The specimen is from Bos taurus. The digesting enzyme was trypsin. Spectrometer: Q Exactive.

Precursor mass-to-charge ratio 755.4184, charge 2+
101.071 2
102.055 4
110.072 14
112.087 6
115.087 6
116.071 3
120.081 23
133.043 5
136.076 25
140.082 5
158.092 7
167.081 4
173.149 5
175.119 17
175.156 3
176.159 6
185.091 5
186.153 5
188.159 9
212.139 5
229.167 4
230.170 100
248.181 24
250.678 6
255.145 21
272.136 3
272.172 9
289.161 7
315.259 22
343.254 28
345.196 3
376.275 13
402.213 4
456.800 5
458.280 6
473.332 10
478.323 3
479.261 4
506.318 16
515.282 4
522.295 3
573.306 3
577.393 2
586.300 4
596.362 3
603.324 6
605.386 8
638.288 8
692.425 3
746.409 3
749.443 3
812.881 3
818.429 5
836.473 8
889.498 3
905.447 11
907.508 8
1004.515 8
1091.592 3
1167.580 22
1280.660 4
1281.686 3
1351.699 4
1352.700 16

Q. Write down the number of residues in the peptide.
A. Its length is 12 residues.

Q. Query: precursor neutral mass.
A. 1508.822 Da [(m/z − 1.00728) × 2].

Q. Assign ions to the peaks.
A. y(1) +R 175.12, y(2) +P 272.17, y(5) +PSF 603.32, y(9) 905.45, y(10) +V 1004.52, y(11) +Y 1167.58, b(1) +(tmt)-I 343.25, b(2) +Y 506.32, b(3) +V 605.39, b(5) +SG 749.44, b(6) +S 836.47, b(7) +A 907.51, b(9) +PS 1091.59, y(1)-NH3 158.09, y(2)-NH3 255.15, y(3)-NH3 402.21, y(5)-NH3 586.30, b(7)-H2O 889.50, a(1) 315.26, a(2) 478.32, a(3) 577.39, prec-H2O²⁺ 746.41, internal-PS-H2O 167.08, internal-PS 185.09, immonium R-NH3 112.09, immonium F 120.08, immonium Y 136.08, whole tag 230.17

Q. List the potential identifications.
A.
- (tmt)-IYVSGSAPSFPR (very strong, 99%)